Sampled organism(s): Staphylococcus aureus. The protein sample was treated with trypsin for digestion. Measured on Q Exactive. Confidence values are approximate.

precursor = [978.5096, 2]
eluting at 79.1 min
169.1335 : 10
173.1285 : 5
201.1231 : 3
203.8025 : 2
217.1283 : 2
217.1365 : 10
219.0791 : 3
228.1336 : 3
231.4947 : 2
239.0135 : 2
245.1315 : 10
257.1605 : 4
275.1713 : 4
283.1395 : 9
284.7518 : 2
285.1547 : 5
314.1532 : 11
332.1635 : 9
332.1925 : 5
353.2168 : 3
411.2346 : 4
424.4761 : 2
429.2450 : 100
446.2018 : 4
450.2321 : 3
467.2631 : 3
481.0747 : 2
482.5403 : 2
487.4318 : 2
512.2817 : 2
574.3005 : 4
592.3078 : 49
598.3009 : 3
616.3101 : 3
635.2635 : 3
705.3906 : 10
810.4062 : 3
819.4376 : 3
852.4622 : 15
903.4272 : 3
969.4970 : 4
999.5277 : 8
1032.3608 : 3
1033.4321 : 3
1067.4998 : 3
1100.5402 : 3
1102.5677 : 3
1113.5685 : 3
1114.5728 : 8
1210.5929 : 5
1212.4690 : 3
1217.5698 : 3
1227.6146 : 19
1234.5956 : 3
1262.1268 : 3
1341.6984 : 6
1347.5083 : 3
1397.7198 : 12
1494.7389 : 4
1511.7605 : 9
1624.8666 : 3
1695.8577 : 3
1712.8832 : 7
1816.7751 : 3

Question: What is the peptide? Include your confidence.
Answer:
#1 IMSLNGLNNFFIYPGQK 0.99

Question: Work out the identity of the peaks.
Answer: 173.1285 internal SL-CO, 201.1231 internal SL, 217.1365 a_2, 219.0791 internal MS, 228.1336 internal LN, 245.1315 b_2, 257.1605 y_2-H2O, 275.1713 y_2, 283.1395 internal PGQ, 285.1547 internal LNG, 314.1532 b_3-H2O, 332.1635 b_3, 332.1925 y_3, 411.2346 y_4-H2O, 429.2450 y_4, 446.2018 internal YPGQ, 592.3078 y_5, 598.3009 b_6-H2O, 616.3101 b_6, 705.3906 y_6, 852.4622 y_7, 969.4970 precursor-H2O++, 999.5277 y_8, 1113.5685 y_9, 1210.5929 y_10-NH3, 1227.6146 y_10, 1234.5956 b_11-NH3, 1397.7198 y_12, 1494.7389 y_13-NH3, 1511.7605 y_13